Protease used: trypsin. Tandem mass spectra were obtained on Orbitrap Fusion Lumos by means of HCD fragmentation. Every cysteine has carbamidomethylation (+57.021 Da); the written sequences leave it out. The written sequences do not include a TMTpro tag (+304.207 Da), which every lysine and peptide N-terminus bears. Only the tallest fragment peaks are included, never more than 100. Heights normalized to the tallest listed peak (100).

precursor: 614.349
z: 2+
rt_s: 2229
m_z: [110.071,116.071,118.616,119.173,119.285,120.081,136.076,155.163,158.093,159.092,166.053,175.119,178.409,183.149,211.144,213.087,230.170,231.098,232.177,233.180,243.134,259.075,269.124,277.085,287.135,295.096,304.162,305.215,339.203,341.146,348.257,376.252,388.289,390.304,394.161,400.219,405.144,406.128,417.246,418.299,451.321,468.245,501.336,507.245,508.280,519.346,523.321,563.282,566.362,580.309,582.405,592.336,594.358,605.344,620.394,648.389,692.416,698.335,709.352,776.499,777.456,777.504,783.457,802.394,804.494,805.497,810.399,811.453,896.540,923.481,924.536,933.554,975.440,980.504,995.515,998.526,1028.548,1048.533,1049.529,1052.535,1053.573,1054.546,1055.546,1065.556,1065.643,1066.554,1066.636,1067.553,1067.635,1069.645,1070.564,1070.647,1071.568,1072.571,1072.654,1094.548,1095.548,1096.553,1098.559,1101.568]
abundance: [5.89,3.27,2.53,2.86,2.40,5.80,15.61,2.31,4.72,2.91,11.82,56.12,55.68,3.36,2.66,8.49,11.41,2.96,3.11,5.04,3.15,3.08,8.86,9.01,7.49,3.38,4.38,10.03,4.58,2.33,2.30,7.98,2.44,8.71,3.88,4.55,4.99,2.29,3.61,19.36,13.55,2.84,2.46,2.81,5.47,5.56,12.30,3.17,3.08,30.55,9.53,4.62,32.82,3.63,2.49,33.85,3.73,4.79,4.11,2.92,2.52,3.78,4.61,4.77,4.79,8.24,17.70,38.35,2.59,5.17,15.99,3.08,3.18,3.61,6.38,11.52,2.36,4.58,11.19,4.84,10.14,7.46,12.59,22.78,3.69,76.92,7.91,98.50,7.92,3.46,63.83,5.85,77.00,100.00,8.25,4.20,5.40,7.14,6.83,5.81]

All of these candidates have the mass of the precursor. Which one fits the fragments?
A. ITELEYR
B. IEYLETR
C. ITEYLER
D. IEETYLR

Choice C (ITEYLER). The b and y ion matches total 8 for A, 4 for B, 12 for C and 4 for D.

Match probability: 99%
Fragment ions: 175.119 y1, 811.453 b4, 648.389 b3, 580.309 y4, 418.299 b1, 810.399 y6, 924.536 b5, 136.076 imm(Y), 1053.573 b6, 305.215 tag ion, 390.304 a1, 287.135 y2-NH3, 519.346 b2, 158.093 y1-NH3, 783.457 a4, 400.219 y3-NH3, 304.162 y2, 709.352 y5, 394.161 int(TEY), 605.344 precursor-H2O^2, 417.246 y3, 563.282 y4-NH3, 507.245 int(TEYL), 896.540 a5, 620.394 a3, 501.336 b2-H2O